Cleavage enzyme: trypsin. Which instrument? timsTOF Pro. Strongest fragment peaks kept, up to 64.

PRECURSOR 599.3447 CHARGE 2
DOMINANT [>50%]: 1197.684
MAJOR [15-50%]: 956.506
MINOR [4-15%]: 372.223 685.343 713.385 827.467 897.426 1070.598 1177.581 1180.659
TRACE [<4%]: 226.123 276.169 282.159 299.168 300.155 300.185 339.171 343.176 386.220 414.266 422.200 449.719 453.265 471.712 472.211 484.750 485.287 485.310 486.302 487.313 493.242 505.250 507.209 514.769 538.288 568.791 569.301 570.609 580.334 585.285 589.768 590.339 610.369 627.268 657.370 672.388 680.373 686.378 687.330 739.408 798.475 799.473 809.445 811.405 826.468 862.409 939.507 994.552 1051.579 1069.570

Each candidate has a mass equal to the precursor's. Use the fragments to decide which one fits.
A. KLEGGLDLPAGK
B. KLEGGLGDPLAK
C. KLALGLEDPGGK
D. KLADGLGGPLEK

Choose A, KLEGGLDLPAGK. b and y ions that find a matching peak: 8 for A, 4 for B, 4 for C and 4 for D.

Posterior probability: 0.99
Explained peaks: 372.223 (y4), 485.310 (y5), 827.467 (y9), 956.506 (y10), 713.385 (b7), 826.468 (b8), 994.552 (b10), 1051.579 (b11), 809.445 (b8-NH3), 453.265 (b9-H2O²⁺), 798.475 (a8), 590.339 (precursor-H2O²⁺), 1197.684 (precursor), 300.155 (internal LEG), 799.473 (a8 13C)